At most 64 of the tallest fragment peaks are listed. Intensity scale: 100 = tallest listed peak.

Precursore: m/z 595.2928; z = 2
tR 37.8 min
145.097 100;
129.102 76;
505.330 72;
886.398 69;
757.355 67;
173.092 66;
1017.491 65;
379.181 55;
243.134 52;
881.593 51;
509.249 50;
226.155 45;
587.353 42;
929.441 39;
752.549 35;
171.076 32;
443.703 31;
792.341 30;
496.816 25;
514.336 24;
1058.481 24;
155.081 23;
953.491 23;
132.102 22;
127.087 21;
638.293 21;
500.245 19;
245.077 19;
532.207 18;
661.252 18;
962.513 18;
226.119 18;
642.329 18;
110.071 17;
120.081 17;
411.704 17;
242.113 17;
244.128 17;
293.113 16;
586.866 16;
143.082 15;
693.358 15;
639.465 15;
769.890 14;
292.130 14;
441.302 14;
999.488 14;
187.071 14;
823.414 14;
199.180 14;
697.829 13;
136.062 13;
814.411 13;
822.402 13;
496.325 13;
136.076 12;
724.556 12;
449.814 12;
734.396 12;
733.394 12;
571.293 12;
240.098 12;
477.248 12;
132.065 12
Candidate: TAPKPTM[Oxidation]ADEL 99%
Chemical formula: C50H84N12O19S; Precursor error: +1.2 ppm; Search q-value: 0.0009; Species: Homo sapiens
Identified fragments: 145.097 a2; 173.092 b2; 1017.491 y9; 243.134 y2-H2O; 509.249 y9++; 929.441 b9; 792.341 y7; 1058.481 b10; 155.081 b2-H2O; 953.491 y9-CH4SO; 132.102 y1; 500.245 y9-H2O++; 532.207 internal-PTM[Oxidation]AD; 661.252 internal-PTM[Oxidation]ADE; 642.329 internal-PKPTM[Oxidation]A; 999.488 y9-H2O; 814.411 b8; 571.293 internal-PKPTM[Oxidation]; 477.248 y9-CH4SO++

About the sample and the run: This one is from Homo sapiens. The sample: extract: HLA-I bound peptides (immunoprecipitation). No protease was added before measurement. Instrument: Orbitrap Fusion Lumos, HCD.